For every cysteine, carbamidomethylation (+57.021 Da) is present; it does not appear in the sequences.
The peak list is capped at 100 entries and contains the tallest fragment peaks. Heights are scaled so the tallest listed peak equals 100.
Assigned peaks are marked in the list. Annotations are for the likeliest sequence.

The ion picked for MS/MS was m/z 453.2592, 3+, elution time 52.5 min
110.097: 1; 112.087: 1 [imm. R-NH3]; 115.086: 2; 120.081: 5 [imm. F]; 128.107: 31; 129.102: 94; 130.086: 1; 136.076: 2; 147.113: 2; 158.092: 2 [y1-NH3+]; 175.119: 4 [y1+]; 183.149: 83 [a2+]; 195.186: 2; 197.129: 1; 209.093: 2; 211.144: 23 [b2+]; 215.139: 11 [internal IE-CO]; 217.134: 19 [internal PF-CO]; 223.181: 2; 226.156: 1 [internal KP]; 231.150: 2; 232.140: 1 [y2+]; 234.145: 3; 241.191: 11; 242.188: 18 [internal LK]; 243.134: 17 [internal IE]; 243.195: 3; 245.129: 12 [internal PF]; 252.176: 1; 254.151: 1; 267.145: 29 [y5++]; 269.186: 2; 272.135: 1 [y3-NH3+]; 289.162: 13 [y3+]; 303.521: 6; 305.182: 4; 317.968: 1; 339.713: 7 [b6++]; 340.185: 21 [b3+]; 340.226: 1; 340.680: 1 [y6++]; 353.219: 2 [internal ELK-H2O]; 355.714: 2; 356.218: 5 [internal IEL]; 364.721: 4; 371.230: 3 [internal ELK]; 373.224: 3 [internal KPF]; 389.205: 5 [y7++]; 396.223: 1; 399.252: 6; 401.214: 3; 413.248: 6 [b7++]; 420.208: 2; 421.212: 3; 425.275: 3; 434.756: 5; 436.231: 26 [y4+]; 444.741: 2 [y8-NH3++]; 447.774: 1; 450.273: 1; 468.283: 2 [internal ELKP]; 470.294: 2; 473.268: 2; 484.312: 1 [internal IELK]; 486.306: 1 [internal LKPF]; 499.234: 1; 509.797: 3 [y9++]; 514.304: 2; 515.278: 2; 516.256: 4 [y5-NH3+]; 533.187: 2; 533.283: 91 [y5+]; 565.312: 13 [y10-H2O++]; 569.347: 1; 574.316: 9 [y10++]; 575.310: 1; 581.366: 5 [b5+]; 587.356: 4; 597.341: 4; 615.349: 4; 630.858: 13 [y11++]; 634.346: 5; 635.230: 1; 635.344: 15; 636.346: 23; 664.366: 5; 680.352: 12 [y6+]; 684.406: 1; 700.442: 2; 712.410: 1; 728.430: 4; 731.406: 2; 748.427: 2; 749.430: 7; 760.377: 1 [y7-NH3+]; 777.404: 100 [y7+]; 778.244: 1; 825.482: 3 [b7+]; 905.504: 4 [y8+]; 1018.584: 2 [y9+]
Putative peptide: PIELKPFPFGGR [0.99]
PTMs: none
Molecular formula: C66H100N16O15
Monoisotopic mass: 1356.7554 Da
Share of listed intensity explained: 66%
Bond coverage: 11 of 11
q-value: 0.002

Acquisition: Sample from Cohnella sp. Sample conditions: strain: 56 VKM B-36720; genome: JAZDQE000000000; material: culture supernatant (secretome); extract: in-gel tryptic digest. Digestion was done with trypsin. The spectra come from Q Exactive HF, and fragmentation was by HCD.